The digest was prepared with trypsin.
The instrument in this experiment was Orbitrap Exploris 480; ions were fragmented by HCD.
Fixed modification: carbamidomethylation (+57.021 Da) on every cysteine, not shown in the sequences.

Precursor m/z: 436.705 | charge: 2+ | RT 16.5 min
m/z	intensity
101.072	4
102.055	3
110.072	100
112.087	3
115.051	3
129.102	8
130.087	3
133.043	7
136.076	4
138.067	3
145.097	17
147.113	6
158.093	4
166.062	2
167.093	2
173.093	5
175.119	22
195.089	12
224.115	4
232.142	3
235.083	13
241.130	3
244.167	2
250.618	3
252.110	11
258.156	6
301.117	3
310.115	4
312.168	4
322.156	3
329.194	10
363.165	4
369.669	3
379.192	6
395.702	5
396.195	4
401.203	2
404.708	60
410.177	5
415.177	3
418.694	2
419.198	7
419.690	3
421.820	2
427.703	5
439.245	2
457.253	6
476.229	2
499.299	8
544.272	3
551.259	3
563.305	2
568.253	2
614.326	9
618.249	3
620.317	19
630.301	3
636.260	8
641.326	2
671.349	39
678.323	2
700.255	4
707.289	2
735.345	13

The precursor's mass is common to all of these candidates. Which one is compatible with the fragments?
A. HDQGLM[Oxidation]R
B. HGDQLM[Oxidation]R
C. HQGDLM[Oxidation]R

B, which is HGDQLM[Oxidation]R. Matches (b and y ions) = 5 for A, 8 for B and 4 for C.

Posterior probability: 99%
Fragment annotation: 101.072 = Q immonium; 110.072 = H immonium; 112.087 = R-NH3 immonium; 158.093 = y1-NH3; 167.093 = a2; 175.119 = y1; 195.089 = b2; 258.156 = y2-CH4SO; 301.117 = int. GDQ; 310.115 = b3; 322.156 = y2; 404.708 = precursor-CH4SO^2; 427.703 = precursor-H2O^2; 499.299 = y4-CH4SO; 551.259 = b5; 563.305 = y4; 614.326 = y5-CH4SO; 671.349 = y6-CH4SO; 678.323 = y5; 735.345 = y6